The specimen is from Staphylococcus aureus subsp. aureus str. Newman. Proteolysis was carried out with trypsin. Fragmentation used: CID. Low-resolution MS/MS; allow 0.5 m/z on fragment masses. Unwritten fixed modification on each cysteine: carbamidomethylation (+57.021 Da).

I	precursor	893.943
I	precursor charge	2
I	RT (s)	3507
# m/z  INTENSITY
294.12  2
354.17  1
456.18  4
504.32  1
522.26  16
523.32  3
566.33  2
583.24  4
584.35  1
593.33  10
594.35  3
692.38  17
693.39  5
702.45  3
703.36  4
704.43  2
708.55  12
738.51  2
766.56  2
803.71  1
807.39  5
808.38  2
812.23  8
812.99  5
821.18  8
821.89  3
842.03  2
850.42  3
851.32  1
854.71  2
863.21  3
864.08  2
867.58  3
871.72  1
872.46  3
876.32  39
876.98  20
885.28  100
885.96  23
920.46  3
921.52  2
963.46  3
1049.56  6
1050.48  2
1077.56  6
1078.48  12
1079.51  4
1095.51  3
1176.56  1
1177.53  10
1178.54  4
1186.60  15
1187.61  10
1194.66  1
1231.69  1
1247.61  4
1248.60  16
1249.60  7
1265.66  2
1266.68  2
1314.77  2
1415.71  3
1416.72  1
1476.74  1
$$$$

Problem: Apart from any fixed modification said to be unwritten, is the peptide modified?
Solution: No.

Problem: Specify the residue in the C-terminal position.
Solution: Lysine, symbol K.

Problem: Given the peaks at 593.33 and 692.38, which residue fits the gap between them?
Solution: The gap is 99.05, which matches valine (V), residue mass 99.07.

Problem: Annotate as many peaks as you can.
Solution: [(522.26, "y4"), (593.33, "y5 +A"), (692.38, "y6 +V"), (807.39, "y7 +D"), (920.46, "y8 +L"), (1049.56, "y9 +E"), (1186.60, "y10 +H"), (1415.71, "y12 +TK"), (708.55, "y12++"), (867.58, "b7"), (1095.51, "b9 +LD"), (1265.66, "b11 +VA"), (354.17, "b3-H2O"), (456.18, "b4-NH3"), (583.24, "b5-H2O"), (850.42, "b7-NH3"), (963.46, "b8-NH3"), (1077.56, "b9-H2O"), (1078.48, "b9-NH3"), (1176.56, "b10-H2O"), (1177.53, "b10-NH3"), (1247.61, "b11-H2O"), (1248.60, "b11-NH3"), (885.28, "p-H2O++"), (523.32, "y4 isotope"), (594.35, "y5 isotope"), (693.39, "y6 isotope"), (808.38, "y7 isotope"), (851.32, "b7-NH3 isotope"), (921.52, "y8 isotope"), (1050.48, "y9 isotope"), (1079.51, "b9-NH3 isotope"), (1178.54, "b10-NH3 isotope"), (1187.61, "y10 isotope"), (1249.60, "b11-NH3 isotope"), (1266.68, "b11 isotope"), (1416.72, "y12 isotope")]

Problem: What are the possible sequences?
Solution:
1. QQDTKHELDVAPMFK (confidence 0.99)